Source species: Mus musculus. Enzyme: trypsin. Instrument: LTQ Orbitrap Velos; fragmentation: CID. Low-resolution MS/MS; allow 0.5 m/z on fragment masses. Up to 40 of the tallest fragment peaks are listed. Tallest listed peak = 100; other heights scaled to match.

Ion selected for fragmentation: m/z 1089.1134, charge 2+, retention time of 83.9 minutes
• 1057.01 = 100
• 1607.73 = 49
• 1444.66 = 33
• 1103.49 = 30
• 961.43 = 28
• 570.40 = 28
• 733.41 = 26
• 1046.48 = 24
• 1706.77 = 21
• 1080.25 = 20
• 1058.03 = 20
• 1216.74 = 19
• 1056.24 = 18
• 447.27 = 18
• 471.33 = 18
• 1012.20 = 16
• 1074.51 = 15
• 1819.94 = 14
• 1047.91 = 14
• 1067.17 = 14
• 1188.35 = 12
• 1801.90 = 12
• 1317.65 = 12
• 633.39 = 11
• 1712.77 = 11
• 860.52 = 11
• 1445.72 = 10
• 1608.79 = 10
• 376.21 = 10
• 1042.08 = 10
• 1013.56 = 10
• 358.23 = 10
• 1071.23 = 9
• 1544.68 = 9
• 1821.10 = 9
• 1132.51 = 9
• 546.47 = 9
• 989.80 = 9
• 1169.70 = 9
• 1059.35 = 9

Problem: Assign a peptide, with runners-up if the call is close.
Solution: (+229.16)-QIVYC(+125.05)IGGENLSVAK(+229.16)
Confidence: 99%
Could also be: none in contention

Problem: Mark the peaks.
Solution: b1 358.23, y1 376.21, y2 447.27, b2 471.33, y3 546.47, b3 570.40, y4 633.39, b4 733.41, y6 860.52, b5 961.43, y8 1046.48, b6 1074.51, precursor-H2O^2 1080.25, y9 1103.49, b8 1188.35, y10 1216.74, b9 1317.65, y11 1444.66, y11 M+1 1445.72, b11 1544.68, y12 1607.73, y12 M+1 1608.79, y13 1706.77, b13-H2O 1712.77, b14 1801.90, y14 1819.94, y14 M+1 1821.10

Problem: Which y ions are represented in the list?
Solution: y1, y2, y3, y4, y6, y8, y9, y10, y11, y12, y13 and y14.

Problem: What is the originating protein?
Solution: 26S proteasome non-ATPase regulatory subunit 5 (Psmd5, Q8BJY1), residues 129 to 143.

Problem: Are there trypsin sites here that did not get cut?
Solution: None.

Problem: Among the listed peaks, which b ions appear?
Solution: b1, b2, b3, b4, b5, b6, b8, b9, b11 and b14.